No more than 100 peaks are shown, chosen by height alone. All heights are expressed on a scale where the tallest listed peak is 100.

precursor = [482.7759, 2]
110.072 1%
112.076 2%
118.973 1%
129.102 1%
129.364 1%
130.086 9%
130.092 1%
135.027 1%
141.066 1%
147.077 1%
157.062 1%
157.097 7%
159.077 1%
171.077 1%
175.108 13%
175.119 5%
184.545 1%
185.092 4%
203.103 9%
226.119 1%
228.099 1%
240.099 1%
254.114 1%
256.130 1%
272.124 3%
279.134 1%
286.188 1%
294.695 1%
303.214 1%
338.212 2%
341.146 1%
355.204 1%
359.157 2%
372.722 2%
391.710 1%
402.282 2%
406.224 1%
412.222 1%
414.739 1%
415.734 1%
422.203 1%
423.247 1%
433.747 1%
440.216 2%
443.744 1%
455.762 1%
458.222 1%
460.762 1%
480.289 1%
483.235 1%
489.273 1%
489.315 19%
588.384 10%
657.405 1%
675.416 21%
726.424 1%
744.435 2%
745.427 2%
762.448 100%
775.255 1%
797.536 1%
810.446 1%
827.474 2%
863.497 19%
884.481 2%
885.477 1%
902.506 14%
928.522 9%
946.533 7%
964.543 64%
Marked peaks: y_1 +R at 175.119 | y_2 +K at 303.214 | y_3 +V at 402.282 | y_4 +S at 489.315 | y_5 +V at 588.384 | y_5^2 at 294.695 | y_6 +S at 675.416 | y_6^2 at 338.212 | y_7 +S at 762.448 | y_8 +T at 863.497 | b_2 +TT at 203.103 | y_2-NH3 at 286.188 | y_6-H2O at 657.405 | y_7-H2O at 744.435 | y_7-NH3 at 745.427 | y_7-H2O^2 at 372.722 | y_8-H2O^2 at 423.247 | b_2-H2O at 185.092 | b_3-H2O at 272.124 | b_4-H2O at 359.157 | b_5-H2O at 458.222 | a_2 at 175.108 | prec at 964.543
Proposed sequence: TTSSVSVKR (almost certain, 99%)
Mods: none
Monoisotopic mass: 963.5349 Da
Mass error: +2.4 ppm
Matched intensity: 78%
Bonds covered: 8 of 8
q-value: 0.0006
Protein's organism: Homo sapiens
Neutral mass: 963.537 Da
Order not fixed by the main ion series: none

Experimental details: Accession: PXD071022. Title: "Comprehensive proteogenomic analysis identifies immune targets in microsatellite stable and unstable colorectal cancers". Source species: Homo sapiens. The sample: material: primary tumor tissue (colon); clinical group: colorectal adenocarcinoma; extract: HLA class I peptides (W6/32 immunoprecipitation). No protease was added before measurement. Instrument | Orbitrap Ascend.